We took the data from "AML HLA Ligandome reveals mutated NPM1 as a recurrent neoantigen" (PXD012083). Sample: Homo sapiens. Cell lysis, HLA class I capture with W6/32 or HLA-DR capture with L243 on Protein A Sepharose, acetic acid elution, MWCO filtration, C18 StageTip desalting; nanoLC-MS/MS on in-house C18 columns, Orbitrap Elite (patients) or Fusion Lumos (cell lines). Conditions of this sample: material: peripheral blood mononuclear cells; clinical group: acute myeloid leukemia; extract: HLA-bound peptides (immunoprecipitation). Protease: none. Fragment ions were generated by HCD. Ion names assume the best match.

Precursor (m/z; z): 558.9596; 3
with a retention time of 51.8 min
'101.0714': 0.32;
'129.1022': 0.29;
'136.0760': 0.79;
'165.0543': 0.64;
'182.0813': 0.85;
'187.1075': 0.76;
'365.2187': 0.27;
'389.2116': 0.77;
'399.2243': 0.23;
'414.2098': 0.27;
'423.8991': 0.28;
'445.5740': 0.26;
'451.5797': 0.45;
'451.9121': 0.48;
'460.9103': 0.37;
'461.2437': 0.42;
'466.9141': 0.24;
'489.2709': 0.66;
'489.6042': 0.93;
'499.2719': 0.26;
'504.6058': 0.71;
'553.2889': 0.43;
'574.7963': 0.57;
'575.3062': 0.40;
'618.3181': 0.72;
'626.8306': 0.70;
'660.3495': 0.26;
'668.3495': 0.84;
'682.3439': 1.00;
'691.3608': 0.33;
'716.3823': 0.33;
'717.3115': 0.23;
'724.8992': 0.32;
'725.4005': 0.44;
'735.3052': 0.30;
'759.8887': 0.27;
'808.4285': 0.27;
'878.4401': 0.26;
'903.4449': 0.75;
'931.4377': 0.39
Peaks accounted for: imm(Q) = 101.0714; imm(Y) = 136.0760; y1 = 182.0813; b6^2 = 399.2243; b3 = 414.2098; p-17^3 = 553.2889; y9^2 = 574.7963; b10-17^2 = 618.3181; b10^2 = 626.8306; b11-17^2 = 682.3439; y12^2 = 759.8887; y7 = 878.4401
Interpretation: REQLNRPRDSQLY (99%)
Formula: C70H115N25O23
Calculated monoisotopic mass: 1673.8598 Da
Explained intensity: 34%
From protein: Small ribosomal subunit protein mS34 (MRPS34, P82930)
Taxon: Homo sapiens